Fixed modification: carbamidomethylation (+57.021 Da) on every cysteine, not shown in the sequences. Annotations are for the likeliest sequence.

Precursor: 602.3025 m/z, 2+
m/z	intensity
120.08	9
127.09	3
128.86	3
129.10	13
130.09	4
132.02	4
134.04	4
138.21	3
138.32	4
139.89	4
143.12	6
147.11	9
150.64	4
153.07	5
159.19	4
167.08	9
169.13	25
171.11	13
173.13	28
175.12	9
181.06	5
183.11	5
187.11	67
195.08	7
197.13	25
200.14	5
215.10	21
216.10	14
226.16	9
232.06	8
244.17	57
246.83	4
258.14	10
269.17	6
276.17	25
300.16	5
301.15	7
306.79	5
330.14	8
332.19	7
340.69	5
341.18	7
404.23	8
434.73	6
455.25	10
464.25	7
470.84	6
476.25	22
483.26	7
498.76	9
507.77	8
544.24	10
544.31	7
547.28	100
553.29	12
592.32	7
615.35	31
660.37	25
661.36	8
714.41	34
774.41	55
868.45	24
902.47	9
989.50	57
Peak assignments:
ion	m/z
y1	175.12
a2	187.11
b2	215.10
internal SQ	216.10
y2	276.17
internal SQN	330.14
y4	476.25
b5	544.24
y5	547.28
y6	660.37
y7	774.41
y8	902.47
y9	989.50
Hits:
- N(+0.98)VSQNIAAETR, probability 0.99
PTMs: deamidation on N1
Elemental formula: C48H82N16O20
Mass error: +1.1 ppm
Share of listed intensity explained: 45%
Bond coverage: 8 of 10
From protein: DNA fragmentation factor subunit beta (DFFB, O76075)
Location: 125-135
Species: Homo sapiens
Measured neutral mass: 1202.590 Da

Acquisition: Biological source: Homo sapiens. Method used for fragmentation: HCD.